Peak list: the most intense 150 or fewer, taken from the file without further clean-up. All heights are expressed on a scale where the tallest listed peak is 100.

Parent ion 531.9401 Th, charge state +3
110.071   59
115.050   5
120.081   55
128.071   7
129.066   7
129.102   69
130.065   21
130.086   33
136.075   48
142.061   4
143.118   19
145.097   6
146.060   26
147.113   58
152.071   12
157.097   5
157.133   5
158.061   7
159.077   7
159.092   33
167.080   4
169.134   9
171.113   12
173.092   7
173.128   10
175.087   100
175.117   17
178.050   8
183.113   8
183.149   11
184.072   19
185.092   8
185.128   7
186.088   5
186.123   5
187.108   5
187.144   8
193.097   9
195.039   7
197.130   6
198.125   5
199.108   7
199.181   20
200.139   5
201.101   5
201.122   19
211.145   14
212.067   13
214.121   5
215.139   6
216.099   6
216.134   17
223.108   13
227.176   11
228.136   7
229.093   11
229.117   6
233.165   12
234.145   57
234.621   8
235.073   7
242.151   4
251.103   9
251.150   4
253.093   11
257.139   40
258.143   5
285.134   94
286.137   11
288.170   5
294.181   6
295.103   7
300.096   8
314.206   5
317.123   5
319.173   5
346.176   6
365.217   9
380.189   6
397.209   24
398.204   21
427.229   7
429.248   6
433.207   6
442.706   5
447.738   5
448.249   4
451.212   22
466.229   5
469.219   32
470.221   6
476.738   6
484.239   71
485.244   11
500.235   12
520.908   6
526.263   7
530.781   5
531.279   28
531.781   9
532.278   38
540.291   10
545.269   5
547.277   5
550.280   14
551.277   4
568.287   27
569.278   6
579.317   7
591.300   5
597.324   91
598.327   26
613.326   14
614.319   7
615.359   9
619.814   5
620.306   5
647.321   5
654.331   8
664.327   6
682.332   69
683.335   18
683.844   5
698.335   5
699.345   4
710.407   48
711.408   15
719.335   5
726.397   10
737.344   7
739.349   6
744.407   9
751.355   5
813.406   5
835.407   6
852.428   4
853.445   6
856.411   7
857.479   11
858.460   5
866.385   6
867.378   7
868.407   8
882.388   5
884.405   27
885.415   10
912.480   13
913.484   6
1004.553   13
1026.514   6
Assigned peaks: 147.113 is y(1) +K | 234.145 is y(2) +S | 397.209 is y(3) +Y | 199.108 is y(3)++ | 484.239 is y(4) +S | 597.324 is y(5) +I | 710.407 is y(6) +L | 912.480 is y(7) +W(ox) | 285.134 is b(2) +HF | 469.219 is b(4) +PS | 568.287 is b(5) +V | 682.332 is b(6) +N | 884.405 is b(7) +W(ox) | 442.706 is b(7)++ | 129.102 is y(1)-H2O | 130.086 is y(1)-NH3 | 216.134 is y(2)-H2O | 466.229 is y(4)-H2O | 579.317 is y(5)-H2O | 447.738 is y(7)-H2O++ | 451.212 is b(4)-H2O | 550.280 is b(5)-H2O | 866.385 is b(7)-H2O | 867.378 is b(7)-NH3 | 547.277 is b(9)-NH3++ | 257.139 is a(2) | 540.291 is a(5) | 654.331 is a(6) | 856.411 is a(7) | 526.263 is precursor-NH3+++ | 157.097 is internal PS-CO | 167.080 is internal PS-H2O | 173.128 is internal IS-CO | 183.113 is internal IS-H2O | 185.092 is internal PS | 187.108 is internal SV | 199.181 is internal LI-CO | 201.122 is internal IS | 223.108 is internal SY-CO | 227.176 is internal LI | 251.103 is internal SY | 314.206 is internal LIS | 317.123 is internal NW(ox) | 398.204 is internal PSVN | 429.248 is internal W(ox)LI | 110.071 is H immonium | 120.081 is F immonium | 136.075 is Y immonium | 159.092 is W immonium | 258.143 is a(2) 13C | 286.137 is b(2) 13C | 470.221 is b(4) 13C | 485.244 is y(4) 13C | 598.327 is y(5) 13C | 683.335 is b(6) 13C | 711.408 is y(6) 13C | 885.415 is b(7) 13C | 913.484 is y(7) 13C
Hits:
1. HFPSVNW(ox)LISYSK | 75%
Precursor neutral mass: 1592.798 Da

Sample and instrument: The study covers Homo sapiens and Mus musculus. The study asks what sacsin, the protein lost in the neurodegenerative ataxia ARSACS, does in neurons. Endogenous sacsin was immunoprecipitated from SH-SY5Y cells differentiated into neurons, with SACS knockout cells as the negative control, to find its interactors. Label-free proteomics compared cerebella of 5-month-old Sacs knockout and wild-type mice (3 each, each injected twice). Sample details: strain: C57BL/6; material: cerebellum; genotype: wild type; extract: whole tissue lysate (8 M urea); method: Orbitrap Exploris 480. Digestion: trypsin. MS/MS fragmentation: HCD.